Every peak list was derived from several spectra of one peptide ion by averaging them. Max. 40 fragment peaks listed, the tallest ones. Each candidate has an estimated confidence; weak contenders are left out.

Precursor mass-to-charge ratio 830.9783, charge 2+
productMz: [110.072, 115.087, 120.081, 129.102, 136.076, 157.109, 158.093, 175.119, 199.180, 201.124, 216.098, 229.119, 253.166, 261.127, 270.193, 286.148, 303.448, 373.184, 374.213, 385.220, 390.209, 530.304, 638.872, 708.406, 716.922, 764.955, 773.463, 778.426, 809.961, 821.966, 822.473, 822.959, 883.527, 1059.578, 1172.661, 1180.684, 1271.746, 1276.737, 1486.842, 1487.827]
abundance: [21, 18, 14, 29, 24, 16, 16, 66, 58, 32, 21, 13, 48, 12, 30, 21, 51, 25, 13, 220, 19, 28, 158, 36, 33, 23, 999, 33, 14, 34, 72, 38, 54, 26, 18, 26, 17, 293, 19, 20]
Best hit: DIRPPAQPLALVSGAR
Confidence: 0.99
Theoretical neutral mass: 1659.9420 Da
Bonds covered: 9 of 15
Protein match: Outer membrane protein assembly factor BamC (bamC, P0A903)
Organism: Escherichia coli
Stretches of unproven order: P4-Q7, P8-A10, S13-G14
Peaks accounted for: y15++ at 773.463; y13 at 1276.737; b3 at 385.220; y13++ at 638.872; precursor-NH3++ at 822.473; y1 at 175.119; y9 at 883.527; b14++ at 708.406; precursor-H2O++ at 821.966; b7 at 778.426; y14++ at 716.922; a2 at 201.124; internal IR at 270.193; b10++ at 530.304; b10 at 1059.578; y4-NH3 at 373.184; y15-NH3++ at 764.955; internal SGA at 216.098; y3-NH3 at 286.148; b15 isotope at 1487.827; b15 at 1486.842; y4 at 390.209; b11 at 1172.661; b12 at 1271.746; y1-NH3 at 158.093; y1-H2O at 157.109; b2 at 229.119

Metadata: The sample is from Escherichia coli. The fragments were produced by HCD.